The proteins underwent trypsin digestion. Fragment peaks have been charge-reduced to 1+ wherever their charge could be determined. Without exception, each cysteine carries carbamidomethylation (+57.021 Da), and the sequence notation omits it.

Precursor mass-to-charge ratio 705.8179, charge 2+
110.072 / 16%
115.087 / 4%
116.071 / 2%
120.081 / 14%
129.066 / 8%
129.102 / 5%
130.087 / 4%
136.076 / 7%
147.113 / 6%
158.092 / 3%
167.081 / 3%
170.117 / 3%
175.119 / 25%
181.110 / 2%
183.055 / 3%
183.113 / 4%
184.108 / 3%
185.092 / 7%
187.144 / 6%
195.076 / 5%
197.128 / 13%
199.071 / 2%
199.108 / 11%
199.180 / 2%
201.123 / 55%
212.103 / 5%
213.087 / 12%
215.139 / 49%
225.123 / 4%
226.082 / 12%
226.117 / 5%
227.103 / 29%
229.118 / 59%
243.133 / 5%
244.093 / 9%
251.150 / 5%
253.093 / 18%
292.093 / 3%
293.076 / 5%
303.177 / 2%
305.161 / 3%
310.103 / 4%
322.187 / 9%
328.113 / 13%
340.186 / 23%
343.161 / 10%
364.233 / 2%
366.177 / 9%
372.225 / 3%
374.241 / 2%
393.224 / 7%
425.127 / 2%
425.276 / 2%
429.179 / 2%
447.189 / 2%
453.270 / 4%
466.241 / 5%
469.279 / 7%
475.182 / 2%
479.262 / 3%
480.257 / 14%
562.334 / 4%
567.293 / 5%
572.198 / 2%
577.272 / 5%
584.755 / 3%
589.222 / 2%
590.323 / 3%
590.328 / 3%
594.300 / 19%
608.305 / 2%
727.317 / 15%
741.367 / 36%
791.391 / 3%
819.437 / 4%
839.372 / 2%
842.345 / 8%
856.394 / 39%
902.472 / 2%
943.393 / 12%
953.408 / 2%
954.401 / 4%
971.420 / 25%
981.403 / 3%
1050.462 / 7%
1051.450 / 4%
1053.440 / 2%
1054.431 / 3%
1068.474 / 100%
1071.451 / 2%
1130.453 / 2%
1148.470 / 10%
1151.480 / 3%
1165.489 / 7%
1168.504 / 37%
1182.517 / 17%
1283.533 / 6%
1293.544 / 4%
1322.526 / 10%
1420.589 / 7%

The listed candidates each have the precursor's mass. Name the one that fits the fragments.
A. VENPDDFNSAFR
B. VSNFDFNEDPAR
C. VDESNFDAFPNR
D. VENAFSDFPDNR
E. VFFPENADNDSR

Option A, VENPDDFNSAFR. Match counts for b and y ions: 12 for A, 3 for B, 1 for C, 5 for D and 1 for E.

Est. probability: 99%
Peak labels:
* 175.119 = y1
* 322.187 = y2
* 393.224 = y3
* 480.257 = y4
* 594.300 = y5
* 741.367 = y6
* 856.394 = y7
* 971.420 = y8
* 1068.474 = y9
* 1182.517 = y10
* 229.118 = b2
* 343.161 = b3
* 158.092 = y1-17
* 305.161 = y2-17
* 577.272 = y5-17
* 839.372 = y7-17
* 953.408 = y8-18
* 954.401 = y8-17
* 1050.462 = y9-18
* 1051.450 = y9-17
* 1165.489 = y10-17
* 1293.544 = y11-18
* 201.123 = a2
* 184.108 = int. NP-28
* 185.092 = int. PD-28
* 212.103 = int. NP
* 213.087 = int. PD
* 226.082 = int. EN-18
* 244.093 = int. EN
* 328.113 = int. PDD
* 475.182 = int. PDDF
* 589.222 = int. PDDFN
* 120.081 = imm. F